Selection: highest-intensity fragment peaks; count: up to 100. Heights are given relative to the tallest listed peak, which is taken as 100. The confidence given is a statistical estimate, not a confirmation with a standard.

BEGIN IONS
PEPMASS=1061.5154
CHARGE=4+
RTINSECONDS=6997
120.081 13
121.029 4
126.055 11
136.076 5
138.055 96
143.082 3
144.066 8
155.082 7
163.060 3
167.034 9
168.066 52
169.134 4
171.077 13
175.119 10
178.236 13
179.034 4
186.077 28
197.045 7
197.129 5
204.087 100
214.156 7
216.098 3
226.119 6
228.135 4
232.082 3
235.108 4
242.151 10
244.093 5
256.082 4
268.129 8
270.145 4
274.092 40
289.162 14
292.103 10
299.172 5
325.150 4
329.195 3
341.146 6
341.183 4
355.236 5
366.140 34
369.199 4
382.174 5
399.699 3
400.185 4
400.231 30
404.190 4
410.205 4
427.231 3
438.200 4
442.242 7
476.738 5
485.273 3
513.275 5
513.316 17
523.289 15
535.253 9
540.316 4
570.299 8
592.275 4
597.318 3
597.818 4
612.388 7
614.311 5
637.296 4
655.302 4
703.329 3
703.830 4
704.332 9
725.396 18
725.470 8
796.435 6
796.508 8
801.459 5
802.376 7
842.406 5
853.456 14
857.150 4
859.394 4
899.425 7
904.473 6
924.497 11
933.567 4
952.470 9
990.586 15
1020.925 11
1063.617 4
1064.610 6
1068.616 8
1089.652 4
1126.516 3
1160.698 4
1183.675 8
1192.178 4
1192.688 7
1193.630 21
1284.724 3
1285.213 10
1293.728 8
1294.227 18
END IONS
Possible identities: {"QLINALQINNTAVGHALVLPAGR plus an N-glycan near 1858 Da; its composition is open, taking the precursor as the M+2 isotope peak": 0.90}
Interpreted peaks: 138.06: ox HexNAc fragment | 144.07: ox HexNAc fragment | 168.07: ox HexNAc-2H2O | 175.12: y1 | 186.08: ox HexNAc-H2O | 204.09: ox HexNAc | 214.16: a2 | 216.10: internal NT | 226.12: internal PAG | 228.14: internal IN | 242.15: b2 | 299.17: internal INA | 355.24: b3 | 366.14: ox HexHexNAc | 400.23: y4 | 427.23: internal NALQ | 513.32: y5 | 523.29: b5-17 | 540.32: b5 | 612.39: y6 | 725.47: y7 | 796.51: y8 | 933.57: y9 | 990.59: y10 | 1089.65: y11 | 1160.70: y12 | 1192.18: Y0(2+) | 1192.69: Y0(2+) iso1 | 1293.73: Y1(2+) | 1294.23: Y1(2+) iso1

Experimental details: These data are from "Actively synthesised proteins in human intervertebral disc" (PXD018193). Derived from Homo sapiens. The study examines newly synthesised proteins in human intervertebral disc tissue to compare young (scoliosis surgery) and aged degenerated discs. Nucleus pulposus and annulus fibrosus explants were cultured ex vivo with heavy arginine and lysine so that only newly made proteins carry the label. Conditions of this sample: material: annulus fibrosus; clinical group: adolescent idiopathic scoliosis (young, non-degenerated); treatment: ex vivo explant culture with heavy arginine and lysine in hypoxia (1% oxygen); time: 7 days; medium: arginine- and lysine-free alpha-MEM with 10% dialysed FBS, Arg6 and Lys4. Enzyme used for proteolysis: trypsin. Fragmentation was carried out by HCD, with Orbitrap Fusion Lumos as the instrument.